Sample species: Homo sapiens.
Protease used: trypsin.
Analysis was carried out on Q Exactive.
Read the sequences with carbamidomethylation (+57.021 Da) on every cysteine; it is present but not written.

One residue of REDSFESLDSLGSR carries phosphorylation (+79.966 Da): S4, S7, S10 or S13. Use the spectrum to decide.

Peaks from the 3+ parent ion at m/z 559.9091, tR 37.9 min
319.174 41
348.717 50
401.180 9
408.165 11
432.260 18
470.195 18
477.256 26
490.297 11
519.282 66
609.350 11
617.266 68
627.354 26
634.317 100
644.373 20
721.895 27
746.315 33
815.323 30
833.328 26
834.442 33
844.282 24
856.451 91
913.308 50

The ion evidence from y8 at 834.442 and b6 at 844.282 matches a modified S4 and not a modification on S7. What is seen for y5 at 519.282, y6 at 634.317 and y8 at 834.442 fits S4 and does not fit S10. The observation of y3 at 319.174, y5 at 519.282 and y6 at 634.317 is consistent with S4 and inconsistent with S13. S4 bears the modification, and the peptide is REDS[Phospho]FESLDSLGSR.

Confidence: 0.99
Fragment annotation: 319.17 [y3]; 432.26 [y4]; 519.28 [y5]; 634.32 [y6]; 834.44 [y8]; 401.18 [b3]; 844.28 [b6]; 470.20 [b4-98]; 617.27 [b5-98]; 746.32 [b6-98]; 913.31 [b7-18]